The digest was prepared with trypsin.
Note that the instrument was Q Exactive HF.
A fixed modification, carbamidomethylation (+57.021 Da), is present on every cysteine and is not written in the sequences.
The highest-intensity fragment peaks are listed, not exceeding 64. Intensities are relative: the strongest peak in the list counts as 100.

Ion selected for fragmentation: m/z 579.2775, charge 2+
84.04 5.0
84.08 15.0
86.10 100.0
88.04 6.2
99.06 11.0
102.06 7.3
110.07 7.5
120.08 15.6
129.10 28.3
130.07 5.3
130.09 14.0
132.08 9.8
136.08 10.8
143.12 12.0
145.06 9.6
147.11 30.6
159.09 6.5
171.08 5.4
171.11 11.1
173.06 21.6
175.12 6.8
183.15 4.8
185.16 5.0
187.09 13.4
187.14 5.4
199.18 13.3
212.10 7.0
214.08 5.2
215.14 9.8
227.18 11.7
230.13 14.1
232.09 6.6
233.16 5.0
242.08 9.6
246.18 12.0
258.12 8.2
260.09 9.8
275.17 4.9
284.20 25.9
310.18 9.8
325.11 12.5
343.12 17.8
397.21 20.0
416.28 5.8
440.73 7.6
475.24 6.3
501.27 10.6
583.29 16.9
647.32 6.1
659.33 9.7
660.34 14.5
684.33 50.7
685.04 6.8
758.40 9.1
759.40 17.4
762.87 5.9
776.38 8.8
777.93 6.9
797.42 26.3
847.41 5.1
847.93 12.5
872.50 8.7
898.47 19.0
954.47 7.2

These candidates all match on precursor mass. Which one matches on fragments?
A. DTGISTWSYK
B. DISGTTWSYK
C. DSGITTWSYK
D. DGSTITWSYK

Answer D: DGSTITWSYK.

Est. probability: 0.99
What each peak is:
| m/z | ion |
|---|---|
| 147.11 | y1 |
| 310.18 | y2 |
| 397.21 | y3 |
| 583.29 | y4 |
| 684.33 | y5 |
| 797.42 | y6 |
| 898.47 | y7 |
| 173.06 | b2 |
| 260.09 | b3 |
| 129.10 | y1-H2O |
| 130.09 | y1-NH3 |
| 440.73 | y7-H2O++ |
| 242.08 | b3-H2O |
| 343.12 | b4-H2O |
| 88.04 | a1 |
| 145.06 | a2 |
| 232.09 | a3 |
| 187.14 | int(TI-CO) |
| 215.14 | int(TI) |
| 84.08 | imm(K-NH3) |
| 86.10 | imm(L/I) |
| 136.08 | imm(Y) |
| 159.09 | imm(W) |